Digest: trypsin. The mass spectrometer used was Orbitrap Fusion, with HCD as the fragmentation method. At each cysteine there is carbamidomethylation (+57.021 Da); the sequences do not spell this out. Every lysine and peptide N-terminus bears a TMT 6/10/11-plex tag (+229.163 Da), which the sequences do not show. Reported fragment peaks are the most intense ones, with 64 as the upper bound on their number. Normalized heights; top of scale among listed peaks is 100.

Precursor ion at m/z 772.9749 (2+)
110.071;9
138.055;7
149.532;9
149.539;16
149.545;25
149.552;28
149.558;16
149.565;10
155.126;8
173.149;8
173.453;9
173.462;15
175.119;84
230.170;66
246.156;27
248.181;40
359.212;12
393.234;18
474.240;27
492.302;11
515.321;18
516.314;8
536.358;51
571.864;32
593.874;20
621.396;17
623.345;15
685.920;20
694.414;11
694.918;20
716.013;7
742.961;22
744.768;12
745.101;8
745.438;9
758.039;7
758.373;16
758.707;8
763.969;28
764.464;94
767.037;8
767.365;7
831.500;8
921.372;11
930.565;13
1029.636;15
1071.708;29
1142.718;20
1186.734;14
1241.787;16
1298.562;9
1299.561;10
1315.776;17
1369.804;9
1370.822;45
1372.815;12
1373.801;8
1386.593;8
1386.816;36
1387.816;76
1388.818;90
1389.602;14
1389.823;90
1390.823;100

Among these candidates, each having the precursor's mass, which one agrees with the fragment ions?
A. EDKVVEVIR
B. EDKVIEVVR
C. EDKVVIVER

Final answer: C, EDKVVIVER. For the b and y ions, the match counts are 14 for A, 11 for B and 18 for C.

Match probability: 99%
Fragment assignments: 764.46 [p-NH3 2+]; 175.12 [y1]; 230.17 [tag ion]; 536.36 [y7 2+]; 1370.82 [b8]; 571.86 [b6 2+]; 1071.71 [y7]; 763.97 [p-H2O 2+]; 474.24 [b2]; 685.92 [b8 2+]; 1142.72 [b6]; 593.87 [y8 2+]; 515.32 [b5 2+]; 621.40 [b7 2+]; 1241.79 [b7]; 1029.64 [b5]; 1186.73 [y8]; 930.57 [b4]; 359.21 [b1]; 516.31 [y4]; 831.50 [b3]